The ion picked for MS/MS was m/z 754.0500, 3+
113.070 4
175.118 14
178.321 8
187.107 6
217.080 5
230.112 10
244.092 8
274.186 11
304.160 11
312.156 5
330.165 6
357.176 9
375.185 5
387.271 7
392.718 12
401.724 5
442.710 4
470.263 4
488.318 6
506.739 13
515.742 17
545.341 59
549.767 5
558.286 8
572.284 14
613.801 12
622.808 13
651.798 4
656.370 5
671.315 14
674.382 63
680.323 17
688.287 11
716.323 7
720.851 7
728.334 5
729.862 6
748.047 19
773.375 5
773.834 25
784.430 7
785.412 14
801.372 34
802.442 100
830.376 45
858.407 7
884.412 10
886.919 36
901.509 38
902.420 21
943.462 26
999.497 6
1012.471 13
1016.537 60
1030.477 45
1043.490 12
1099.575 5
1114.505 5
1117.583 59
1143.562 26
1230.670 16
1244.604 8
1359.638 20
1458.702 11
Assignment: GMSFHQITQLTDVQEGTIVR
How sure: 99%
Alternative assignments: none in contention
Mods: none
Elemental formula: C97H158N28O32S
Explained intensity: 82%
Peak annotations:
113.070 4 ?
175.118 14 y1
178.321 8 ?
187.107 6 ?
217.080 5 int TD
230.112 10 int TQ
244.092 8 ?
274.186 11 y2
304.160 11 ?
312.156 5 int LTD-H2O
330.165 6 int LTD
357.176 9 int VQE
375.185 5 ?
387.271 7 y3
392.718 12 y7-H2O++
401.724 5 y7++
442.710 4 b8-H2O++
470.263 4 ?
488.318 6 y4
506.739 13 b9-H2O++
515.742 17 b9++
545.341 59 y5
549.767 5 ?
558.286 8 ?
572.284 14 b10++
613.801 12 b11-H2O++
622.808 13 b11++
651.798 4 ?
656.370 5 y6-H2O
671.315 14 b12-H2O++
674.382 63 y6
680.323 17 b12++
688.287 11 b6
716.323 7 ?
720.851 7 b13-H2O++
728.334 5 ?
729.862 6 b13++
748.047 19 precursor-H2O+++
773.375 5 a7
773.834 25 ?
784.430 7 y7-H2O
785.412 14 y7-NH3
801.372 34 b7
802.442 100 y7
830.376 45 ?
858.407 7 b15++
884.412 10 b8-H2O
886.919 36 b16++
901.509 38 y8
902.420 21 b8
943.462 26 ?
999.497 6 ?
1012.471 13 b9-H2O
1016.537 60 y9
1030.477 45 b9
1043.490 12 ?
1099.575 5 y10-H2O
1114.505 5 ?
1117.583 59 y10
1143.562 26 b10
1230.670 16 y11
1244.604 8 b11
1359.638 20 b12
1458.702 11 b13

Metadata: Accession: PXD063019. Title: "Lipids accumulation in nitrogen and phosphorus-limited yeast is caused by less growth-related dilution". Species listed for the study: Yarrowia lipolytica and Rhodotorula toruloides. Experimental condition: strain: IFO0880; material: cells; method: label-free data-dependent acquisition, Orbitrap Fusion Lumos. Proteins were cut into peptides with trypsin. Note that fragmentation was by HCD.